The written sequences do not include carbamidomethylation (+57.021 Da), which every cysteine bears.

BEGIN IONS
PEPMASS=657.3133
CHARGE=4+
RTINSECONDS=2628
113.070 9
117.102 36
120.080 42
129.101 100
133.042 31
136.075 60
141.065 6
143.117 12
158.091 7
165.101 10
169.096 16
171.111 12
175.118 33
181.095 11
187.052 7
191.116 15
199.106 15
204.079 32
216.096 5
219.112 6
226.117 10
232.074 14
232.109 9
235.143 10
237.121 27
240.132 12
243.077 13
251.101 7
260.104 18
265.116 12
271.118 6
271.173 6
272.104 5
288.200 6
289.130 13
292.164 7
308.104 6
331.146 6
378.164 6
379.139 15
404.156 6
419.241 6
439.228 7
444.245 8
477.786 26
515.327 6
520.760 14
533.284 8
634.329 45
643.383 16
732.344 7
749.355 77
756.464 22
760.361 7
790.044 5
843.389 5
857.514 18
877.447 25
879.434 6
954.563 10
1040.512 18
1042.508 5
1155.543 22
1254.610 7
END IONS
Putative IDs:
* VCAFCKDKVTYVDYKDTNMLR [99%]
Modifications: only the fixed ones
Theoretical neutral mass: 2625.2390 Da
Precursor mass error: -5.7 ppm
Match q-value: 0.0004
Protein's organism: Streptomyces coelicolor
Residues the ladder does not order: V1-C2, A3-Y11
Fragment matches: 120.080 (immonium F); 133.042 (immonium C(cam)); 136.075 (immonium Y); 158.091 (y1-NH3); 175.118 (y1); 191.116 (AF-CO internal); 204.079 (CA-CO internal); 216.096 (TN internal); 219.112 (AF internal); 232.074 (CA internal); 232.109 (a2); 237.121 (TY-CO internal); 260.104 (b2); 265.116 (TY internal); 271.173 (y2-NH3); 288.200 (y2); 289.130 (CK internal); 292.164 (YK internal); 308.104 (FC internal); 378.164 (YVD internal); 379.139 (CAF internal); 404.156 (CKD internal); 419.241 (y3); 439.228 (y7²⁺); 444.245 (DKVT internal); 520.760 (y8²⁺); 533.284 (y4); 634.329 (y5); 749.355 (y6); 877.447 (y7); 1040.512 (y8); 1155.543 (y9); 1254.610 (y10)

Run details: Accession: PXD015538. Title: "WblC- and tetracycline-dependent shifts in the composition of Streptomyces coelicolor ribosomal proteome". Biological source: Streptomyces coelicolor A3(2). Sample conditions: strain: A3(2); material: 70S ribosome fraction; genotype: wblC deletion mutant; treatment: tetracycline; dose: 0.25 µg/ml; time: 2 h. The proteins had been digested by trypsin. The peptide ions were fragmented by HCD; the mass spectrometer was Q Exactive.